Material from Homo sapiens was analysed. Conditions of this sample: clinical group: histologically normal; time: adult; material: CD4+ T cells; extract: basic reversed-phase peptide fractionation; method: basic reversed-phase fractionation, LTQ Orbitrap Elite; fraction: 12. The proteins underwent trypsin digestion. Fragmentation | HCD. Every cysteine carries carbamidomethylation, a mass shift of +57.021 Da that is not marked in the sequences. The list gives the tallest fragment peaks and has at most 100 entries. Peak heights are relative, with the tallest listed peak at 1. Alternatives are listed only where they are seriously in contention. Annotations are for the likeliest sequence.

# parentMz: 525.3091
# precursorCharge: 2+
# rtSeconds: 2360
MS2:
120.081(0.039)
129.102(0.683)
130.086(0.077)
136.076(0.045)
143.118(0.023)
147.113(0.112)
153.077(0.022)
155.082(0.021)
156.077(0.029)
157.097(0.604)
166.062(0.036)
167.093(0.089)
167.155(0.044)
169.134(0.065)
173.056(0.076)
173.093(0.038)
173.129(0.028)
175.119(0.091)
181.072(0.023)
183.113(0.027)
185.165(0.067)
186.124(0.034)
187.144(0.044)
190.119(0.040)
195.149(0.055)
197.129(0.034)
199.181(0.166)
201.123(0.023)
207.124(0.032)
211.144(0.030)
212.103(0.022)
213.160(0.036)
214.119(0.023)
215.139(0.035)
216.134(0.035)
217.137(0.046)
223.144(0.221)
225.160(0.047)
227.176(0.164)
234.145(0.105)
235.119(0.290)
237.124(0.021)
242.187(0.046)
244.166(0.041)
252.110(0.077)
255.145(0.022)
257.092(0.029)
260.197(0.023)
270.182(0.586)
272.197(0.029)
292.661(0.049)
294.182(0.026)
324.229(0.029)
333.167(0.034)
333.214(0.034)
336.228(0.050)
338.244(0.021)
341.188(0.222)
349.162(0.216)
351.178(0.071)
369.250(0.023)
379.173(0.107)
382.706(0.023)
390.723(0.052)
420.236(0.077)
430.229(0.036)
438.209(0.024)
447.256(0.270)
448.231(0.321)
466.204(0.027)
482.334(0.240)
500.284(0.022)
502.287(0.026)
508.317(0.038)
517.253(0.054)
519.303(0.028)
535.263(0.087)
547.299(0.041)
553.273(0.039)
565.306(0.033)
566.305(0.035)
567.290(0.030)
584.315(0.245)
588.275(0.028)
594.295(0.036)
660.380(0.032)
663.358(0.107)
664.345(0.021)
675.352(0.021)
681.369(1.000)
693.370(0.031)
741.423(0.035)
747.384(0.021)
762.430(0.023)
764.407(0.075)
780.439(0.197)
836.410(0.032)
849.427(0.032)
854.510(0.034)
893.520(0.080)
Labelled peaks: y(1) at 147.113; y(2) at 234.145; y(3) at 333.214; y(4) at 447.256; y(5) at 584.315; y(5)++ at 292.661; y(6) at 681.369; y(6)++ at 341.188; y(7) at 780.439; y(7)++ at 390.723; y(8) at 893.520; b(1) at 157.097; b(2) at 270.182; b(3) at 369.250; y(1)-NH3 at 130.086; y(2)-H2O at 216.134; y(4)-NH3 at 430.229; y(5)-H2O at 566.305; y(5)-NH3 at 567.290; y(6)-H2O at 663.358; y(6)-NH3 at 664.345; y(7)-H2O at 762.430; a(1) at 129.102; a(2) at 242.187; internal VP-CO at 169.134; internal IV-CO at 185.165; internal NV-CO at 186.124; internal VP at 197.129; internal PH-CO at 207.124; internal IV at 213.160; internal NV at 214.119; internal PH at 235.119; internal HN at 252.110; internal PHN at 349.162; internal HNV at 351.178; internal HNVS at 438.209; internal VPHN at 448.231; internal PHNVS at 535.263
Top candidate: (+43.01)-IIVPHNVSK
Match confidence: 0.99
Formula: C47H80N14O13; Precursor error: +0.7 ppm; Intensity explained: 67%; Cleavages seen: 8 of 8; Protein match: Enhancer of mRNA-decapping protein 3 (EDC3, Q96F86); Measured neutral mass: 1048.604 Da; Residues whose order the peaks leave open: none